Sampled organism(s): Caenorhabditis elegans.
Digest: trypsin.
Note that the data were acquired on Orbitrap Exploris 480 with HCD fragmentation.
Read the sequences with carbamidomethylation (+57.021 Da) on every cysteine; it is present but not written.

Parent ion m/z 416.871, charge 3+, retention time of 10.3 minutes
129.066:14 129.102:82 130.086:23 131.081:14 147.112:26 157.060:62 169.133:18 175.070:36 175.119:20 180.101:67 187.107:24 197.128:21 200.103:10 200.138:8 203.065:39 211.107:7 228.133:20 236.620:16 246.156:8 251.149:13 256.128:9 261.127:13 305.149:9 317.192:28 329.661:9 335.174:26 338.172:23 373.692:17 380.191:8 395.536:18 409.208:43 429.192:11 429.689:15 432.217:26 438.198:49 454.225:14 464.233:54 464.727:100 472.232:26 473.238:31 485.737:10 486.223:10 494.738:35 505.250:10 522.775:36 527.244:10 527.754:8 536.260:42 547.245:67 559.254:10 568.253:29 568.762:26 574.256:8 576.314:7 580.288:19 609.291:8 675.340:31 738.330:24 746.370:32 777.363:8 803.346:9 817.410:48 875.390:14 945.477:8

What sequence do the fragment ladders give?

Since the precursor at m/z 416.871 has charge 3+, its neutral mass is 1247.591 Da.

Stepping through the y ions from the C-terminus, beginning from water plus a proton (19.018):
y1 147.112: +128.094 = K
y3 335.174: +188.062 = tentatively G + M, or S + T, order unknown
y4 472.232: +137.058 = H
y5 609.291: +137.059 = H
y6 738.330: +129.039 = E
y7 875.390: +137.060 = H
Remaining mass between the last y ion and MH+: 373.21 = unidentified residues

b series (read from the N-terminus; start 1.007, a proton):
b2 261.127: +260.120 = tentatively L/I + M(+15.99), or P + Y, order unknown
b? 777.363: +516.236 = unidentified residues

Joining the ladders at b 261.127 and y 875.390: 113.09 = L/I

These steps get as far as <260.120>LHEHH<188.062>K, leaving the gaps open. Leu and Ile weigh the same, so both are written L.

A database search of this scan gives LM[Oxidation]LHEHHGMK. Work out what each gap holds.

LM[Oxidation] weighs 260.119, for the gap of 260.120.
GM weighs 188.062, for the gap of 188.062.
Whole peptide: calculated 1247.590 Da, measured 1247.591.

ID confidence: very high
Fragment annotation: 147.112: y1, 335.174: y3, 472.232: y4, 236.620: y4^2, 609.291: y5, 305.149: y5^2, 738.330: y6, 875.390: y7, 438.198: y7^2, 494.738: y8^2, 568.253: y9^2, 261.127: b2, 777.363: b6, 486.223: b8^2, 129.102: y1-H2O, 130.086: y1-NH3, 429.192: y7-H2O^2, 429.689: y7-NH3^2, 485.737: y8-H2O^2, 536.260: y9-CH4SO^2, 559.254: y9-H2O^2, 197.128: b2-CH4SO, 576.314: b5-CH4SO, 395.536: p-CH4SO^3, 380.191: int. LHE